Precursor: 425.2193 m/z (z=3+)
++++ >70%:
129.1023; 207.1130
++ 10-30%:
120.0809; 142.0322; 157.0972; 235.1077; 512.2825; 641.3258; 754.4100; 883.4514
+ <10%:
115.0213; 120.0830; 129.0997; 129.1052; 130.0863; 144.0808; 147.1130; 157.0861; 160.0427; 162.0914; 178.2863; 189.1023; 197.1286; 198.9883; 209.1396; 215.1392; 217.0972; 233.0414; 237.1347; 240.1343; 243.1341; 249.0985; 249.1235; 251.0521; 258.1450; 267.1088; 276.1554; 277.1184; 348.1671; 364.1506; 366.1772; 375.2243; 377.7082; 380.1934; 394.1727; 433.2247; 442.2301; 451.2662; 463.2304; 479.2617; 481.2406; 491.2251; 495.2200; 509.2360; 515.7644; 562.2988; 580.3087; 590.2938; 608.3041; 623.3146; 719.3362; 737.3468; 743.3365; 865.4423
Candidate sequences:
  GVSFEIEHVEK, 99%
Mods: none
Intensity explained: 81%
Backbone bonds with an ion: 9 of 10
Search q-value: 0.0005
Ions assigned: 120.0809 immonium F | 129.1023 a2 | 130.0863 y1-17 | 147.1130 y1 | 157.0972 b2 | 207.1130 int(SF-28) | 209.1396 int(HV-28) | 215.1392 int(EI-28) | 217.0972 int(SF-18) | 235.1077 int(SF) | 237.1347 int(HV) | 243.1341 int(EI) | 249.0985 int(EH-18) | 249.1235 int(FE-28) | 258.1450 y2-18 | 267.1088 int(EH) | 276.1554 y2 | 277.1184 int(FE) | 348.1671 int(EHV-18) | 364.1506 int(SFE) | 366.1772 int(EHV) | 375.2243 y3 | 377.7082 y6^2+ | 380.1934 int(IEH) | 433.2247 y7-18^2+ | 442.2301 y7^2+ | 479.2617 int(IEHV) | 495.2200 int(EHVE) | 509.2360 int(EIEH) | 512.2825 y4 | 515.7644 y8^2+ | 623.3146 y5-18 | 641.3258 y5 | 754.4100 y6 | 865.4423 y7-18 | 883.4514 y7

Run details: The sample originates from Escherichia coli. Proteins were proteolysed with trypsin. Data acquired on Orbitrap Fusion Lumos.